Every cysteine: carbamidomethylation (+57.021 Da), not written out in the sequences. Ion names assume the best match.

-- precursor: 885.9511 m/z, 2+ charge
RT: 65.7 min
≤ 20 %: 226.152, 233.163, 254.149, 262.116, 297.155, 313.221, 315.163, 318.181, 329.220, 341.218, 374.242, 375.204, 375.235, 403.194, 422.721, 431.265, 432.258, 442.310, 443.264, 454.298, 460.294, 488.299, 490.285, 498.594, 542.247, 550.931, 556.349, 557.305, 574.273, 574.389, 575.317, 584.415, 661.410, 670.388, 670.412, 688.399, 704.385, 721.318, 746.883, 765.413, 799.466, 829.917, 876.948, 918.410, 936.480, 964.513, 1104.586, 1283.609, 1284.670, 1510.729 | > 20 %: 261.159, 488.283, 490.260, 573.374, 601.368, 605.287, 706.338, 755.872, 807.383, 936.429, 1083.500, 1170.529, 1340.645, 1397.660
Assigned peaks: 375.235 = y_3 +SLR | 490.260 = y_4 +D | 605.287 = y_5 +D | 706.338 = y_6 +T | 807.383 = y_7 +T | 936.429 = y_8 +E | 1083.500 = y_9 +F | 542.247 = y_9++ | 1170.529 = y_10 +S | 1283.609 = y_11 +L | 1340.645 = y_12 +G | 1397.660 = y_13 +G | 1510.729 = y_14 +I | 755.872 = y_14++ | 261.159 = b_2 +LF | 374.242 = b_3 +I | 431.265 = b_4 +G | 488.283 = b_5 +G | 601.368 = b_6 +L | 688.399 = b_7 +S | 964.513 = b_9 +FE | 918.410 = y_8-H2O | 670.388 = b_7-H2O | 233.163 = a_2 | 460.294 = a_5 | 573.374 = a_6 | 876.948 = precursor-H2O++ | 318.181 = int FIG | 341.218 = int IGGL | 375.204 = int FIGG
Peptide call: LFIGGLSFETTDDSLR (very strong)
Molecular formula: C79H123N19O27 | Mass error: +2.3 ppm | Matched intensity: 77% | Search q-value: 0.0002 | Organism: Homo sapiens | Measured neutral mass: 1769.888 Da

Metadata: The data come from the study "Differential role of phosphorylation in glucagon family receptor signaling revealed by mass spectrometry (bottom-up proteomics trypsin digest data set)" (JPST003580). The material is from Homo sapiens. The protease here was trypsin.